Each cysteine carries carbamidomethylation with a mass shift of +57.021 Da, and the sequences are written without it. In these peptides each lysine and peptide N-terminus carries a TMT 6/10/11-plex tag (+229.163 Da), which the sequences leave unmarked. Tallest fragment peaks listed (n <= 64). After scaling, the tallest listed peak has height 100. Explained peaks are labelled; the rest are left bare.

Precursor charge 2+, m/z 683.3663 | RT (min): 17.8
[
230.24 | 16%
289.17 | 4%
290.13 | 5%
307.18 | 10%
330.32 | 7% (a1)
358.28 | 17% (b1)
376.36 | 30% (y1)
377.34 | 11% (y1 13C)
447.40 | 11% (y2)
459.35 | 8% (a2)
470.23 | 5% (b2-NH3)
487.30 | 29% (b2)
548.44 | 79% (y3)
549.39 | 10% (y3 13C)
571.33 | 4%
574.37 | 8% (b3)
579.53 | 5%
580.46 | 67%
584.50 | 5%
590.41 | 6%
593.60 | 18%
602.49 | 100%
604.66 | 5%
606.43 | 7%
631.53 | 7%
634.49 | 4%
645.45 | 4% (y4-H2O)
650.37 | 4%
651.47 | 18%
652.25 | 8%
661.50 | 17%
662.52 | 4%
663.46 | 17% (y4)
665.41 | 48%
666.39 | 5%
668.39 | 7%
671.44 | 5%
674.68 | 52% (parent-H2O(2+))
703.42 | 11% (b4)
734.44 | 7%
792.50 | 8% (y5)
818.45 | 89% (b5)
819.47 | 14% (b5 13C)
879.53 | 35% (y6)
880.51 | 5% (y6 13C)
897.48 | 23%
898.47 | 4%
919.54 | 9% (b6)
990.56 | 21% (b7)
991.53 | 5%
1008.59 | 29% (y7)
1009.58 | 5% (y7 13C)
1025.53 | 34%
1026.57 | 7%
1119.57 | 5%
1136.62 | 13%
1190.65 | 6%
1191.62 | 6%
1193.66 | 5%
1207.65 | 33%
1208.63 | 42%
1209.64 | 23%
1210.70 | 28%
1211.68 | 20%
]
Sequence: QESEDTAK
Confidence: 0.99
Runners-up: -
Mods: only the fixed ones
Chemical formula: C51[13C]8H98N12[15N]2O22
Monoisotopic mass: 1364.7189 Da
Error: -0.6 ppm
Matched intensity: 44%
Bonds covered: 7 of 7
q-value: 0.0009
Organism: Mus musculus
Observed mass: 1364.718 Da

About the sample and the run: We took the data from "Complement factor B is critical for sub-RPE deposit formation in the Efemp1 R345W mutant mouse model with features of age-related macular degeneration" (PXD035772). Organism: Mus musculus. Protease for the digest: trypsin. Spectra were acquired by CID fragmentation; the instrument was Orbitrap Fusion Lumos. The fragment scans are low resolution (about ±0.5 m/z).